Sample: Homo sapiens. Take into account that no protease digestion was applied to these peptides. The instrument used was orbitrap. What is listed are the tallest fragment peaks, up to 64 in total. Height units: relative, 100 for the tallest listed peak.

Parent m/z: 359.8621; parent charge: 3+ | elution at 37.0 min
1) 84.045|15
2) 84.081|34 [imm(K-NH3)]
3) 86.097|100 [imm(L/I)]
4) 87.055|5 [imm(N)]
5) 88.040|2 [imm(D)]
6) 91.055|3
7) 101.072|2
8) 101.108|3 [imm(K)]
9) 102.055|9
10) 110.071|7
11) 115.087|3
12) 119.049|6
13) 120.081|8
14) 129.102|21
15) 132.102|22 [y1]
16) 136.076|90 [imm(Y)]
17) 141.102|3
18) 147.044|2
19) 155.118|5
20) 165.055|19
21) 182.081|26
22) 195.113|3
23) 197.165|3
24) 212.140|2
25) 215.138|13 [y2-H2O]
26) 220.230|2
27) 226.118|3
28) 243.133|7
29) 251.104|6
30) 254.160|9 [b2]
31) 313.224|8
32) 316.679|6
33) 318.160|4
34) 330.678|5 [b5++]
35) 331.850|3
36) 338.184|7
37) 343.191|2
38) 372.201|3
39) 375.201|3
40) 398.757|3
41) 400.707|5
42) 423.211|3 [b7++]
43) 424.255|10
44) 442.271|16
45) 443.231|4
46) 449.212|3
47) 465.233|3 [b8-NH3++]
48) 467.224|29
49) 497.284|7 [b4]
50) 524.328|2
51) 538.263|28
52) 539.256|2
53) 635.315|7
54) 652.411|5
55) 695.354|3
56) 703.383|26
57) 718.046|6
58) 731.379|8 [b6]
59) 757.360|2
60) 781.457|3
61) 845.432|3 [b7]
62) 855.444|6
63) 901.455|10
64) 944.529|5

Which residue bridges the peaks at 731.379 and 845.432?
The spacing of 114.053 matches asparagine (N), whose residue mass is 114.043.

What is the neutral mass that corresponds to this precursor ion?
1076.564 Da, where the mass equals 3 times (m/z − 1.00728).

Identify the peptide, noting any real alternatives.
* RPKDYANTL | 99%

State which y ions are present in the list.
y1.

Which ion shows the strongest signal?
That peak, m/z 86.097, is imm(L/I): the immonium ion of leucine or isoleucine.

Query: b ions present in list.
b2, b4, b5, b6 and b7.